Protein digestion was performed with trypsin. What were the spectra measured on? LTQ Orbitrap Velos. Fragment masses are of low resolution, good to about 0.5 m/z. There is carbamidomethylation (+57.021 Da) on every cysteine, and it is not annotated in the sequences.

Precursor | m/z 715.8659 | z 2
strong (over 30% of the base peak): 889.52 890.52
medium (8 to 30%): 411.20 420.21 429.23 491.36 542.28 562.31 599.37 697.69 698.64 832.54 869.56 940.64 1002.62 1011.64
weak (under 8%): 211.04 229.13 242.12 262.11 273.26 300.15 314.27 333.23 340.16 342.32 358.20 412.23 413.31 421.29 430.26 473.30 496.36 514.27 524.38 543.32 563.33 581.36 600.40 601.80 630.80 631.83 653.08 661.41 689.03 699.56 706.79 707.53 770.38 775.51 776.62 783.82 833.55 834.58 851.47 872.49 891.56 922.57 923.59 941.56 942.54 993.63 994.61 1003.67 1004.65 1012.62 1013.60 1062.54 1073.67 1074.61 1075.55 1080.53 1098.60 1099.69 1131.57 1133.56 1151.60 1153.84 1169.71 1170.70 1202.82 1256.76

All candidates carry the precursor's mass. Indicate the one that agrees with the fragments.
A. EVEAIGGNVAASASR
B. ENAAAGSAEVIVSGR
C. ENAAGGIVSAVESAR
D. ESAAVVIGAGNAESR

A, sequence EVEAIGGNVAASASR. How many b and y ions does each candidate match? 25 for A, 4 for B, 3 for C and 3 for D.

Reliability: 99%
Explained peaks:
- 262.11: y2
- 333.23: y3
- 340.16: b3-H2O
- 358.20: b3
- 411.20: b4-H2O
- 420.21: y4
- 421.29: y4 13C
- 429.23: b4
- 430.26: b4 13C
- 473.30: y5-H2O
- 491.36: y5
- 514.27: a5
- 524.38: b5-H2O
- 542.28: b5
- 543.32: b5 13C
- 562.31: y6
- 563.33: y6 13C
- 581.36: b6-H2O
- 599.37: b6
- 600.40: b6 13C
- 661.41: y7
- 770.38: b8
- 775.51: y8
- 776.62: y8 13C
- 832.54: y9
- 833.55: y9 13C
- 851.47: b9-H2O
- 869.56: b9
- 872.49: y10-NH3
- 889.52: y10
- 890.52: y10 13C
- 922.57: b10-H2O
- 923.59: b10-NH3
- 940.64: b10
- 941.56: b10 13C
- 993.63: b11-H2O
- 994.61: b11-NH3
- 1002.62: y11
- 1003.67: y11 13C
- 1011.64: b11
- 1012.62: b11 13C
- 1073.67: y12
- 1074.61: y12 13C
- 1098.60: b12
- 1151.60: b13-H2O
- 1169.71: b13
- 1170.70: b13 13C
- 1256.76: b14